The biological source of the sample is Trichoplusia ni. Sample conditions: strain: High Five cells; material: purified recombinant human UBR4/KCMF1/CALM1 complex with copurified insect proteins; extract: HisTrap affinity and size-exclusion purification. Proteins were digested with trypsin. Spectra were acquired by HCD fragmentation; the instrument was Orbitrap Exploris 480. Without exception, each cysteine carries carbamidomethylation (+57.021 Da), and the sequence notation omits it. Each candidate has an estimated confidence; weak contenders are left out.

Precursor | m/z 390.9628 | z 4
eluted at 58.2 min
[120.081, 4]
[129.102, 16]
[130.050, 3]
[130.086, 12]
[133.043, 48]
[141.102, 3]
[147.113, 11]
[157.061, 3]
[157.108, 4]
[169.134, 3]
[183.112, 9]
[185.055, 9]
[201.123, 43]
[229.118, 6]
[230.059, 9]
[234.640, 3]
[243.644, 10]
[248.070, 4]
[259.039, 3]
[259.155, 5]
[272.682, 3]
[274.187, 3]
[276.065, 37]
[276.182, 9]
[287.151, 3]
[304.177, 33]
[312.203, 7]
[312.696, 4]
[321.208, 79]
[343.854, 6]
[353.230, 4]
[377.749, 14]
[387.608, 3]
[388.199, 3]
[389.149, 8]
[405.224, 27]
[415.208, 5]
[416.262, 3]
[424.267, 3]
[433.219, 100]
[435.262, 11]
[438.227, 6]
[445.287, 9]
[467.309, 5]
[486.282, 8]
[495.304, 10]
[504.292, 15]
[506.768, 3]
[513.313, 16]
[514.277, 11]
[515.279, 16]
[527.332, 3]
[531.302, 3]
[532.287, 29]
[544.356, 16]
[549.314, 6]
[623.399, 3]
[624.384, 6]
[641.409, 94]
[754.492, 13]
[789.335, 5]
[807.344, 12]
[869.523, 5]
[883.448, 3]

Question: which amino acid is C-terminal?
That is lysine (K).

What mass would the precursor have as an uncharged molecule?
Subtract 1.00728 from the m/z and multiply the result by 4: 1559.822 Da.

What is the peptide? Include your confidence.
RFEVCDLPVRAAK
Match probability: 99%

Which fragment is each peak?
m/z 120.081: imm. F
m/z 129.102: y(1)-H2O
m/z 130.086: y(1)-NH3
m/z 133.043: imm. C(cam)
m/z 147.113: y(1)
m/z 201.123: y(2)-NH3
m/z 229.118: internal-EV
m/z 248.070: internal-CD-CO
m/z 272.682: y(5)^2
m/z 276.065: internal-CD
m/z 276.182: a(2)
m/z 287.151: b(2)-NH3
m/z 304.177: b(2)
m/z 312.696: y(6)-NH3^2
m/z 321.208: y(6)^2
m/z 343.854: y(9)^3
m/z 353.230: internal-PVR
m/z 377.749: y(7)^2
m/z 389.149: internal-EVC
m/z 405.224: a(3)
m/z 415.208: b(3)-H2O
m/z 424.267: internal-PVRA
m/z 433.219: b(3)
m/z 435.262: y(8)^2
m/z 445.287: y(4)
m/z 495.304: internal-PVRAA
m/z 504.292: a(4)
m/z 506.768: y(9)-NH3^2
m/z 514.277: b(4)-H2O
m/z 515.279: y(9)^2
m/z 527.332: y(5)-NH3
m/z 532.287: b(4)
m/z 544.356: y(5)
m/z 624.384: y(6)-NH3
m/z 641.409: y(6)
m/z 754.492: y(7)
m/z 789.335: b(6)-H2O
m/z 807.344: b(6)
m/z 869.523: y(8)

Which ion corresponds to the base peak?
Peak at m/z 433.219, assigned b(3): the first 3 residues (RFE), charge 1+.

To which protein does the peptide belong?
Coatomer subunit beta' (LOC113504086, A0A7E5WNS7), residues 52 to 64.

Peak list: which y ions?
y1, y4, y5, y6, y7, y8 and y9.

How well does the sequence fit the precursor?
Theoretical m/z = 390.9633, thus error = -1.4 ppm.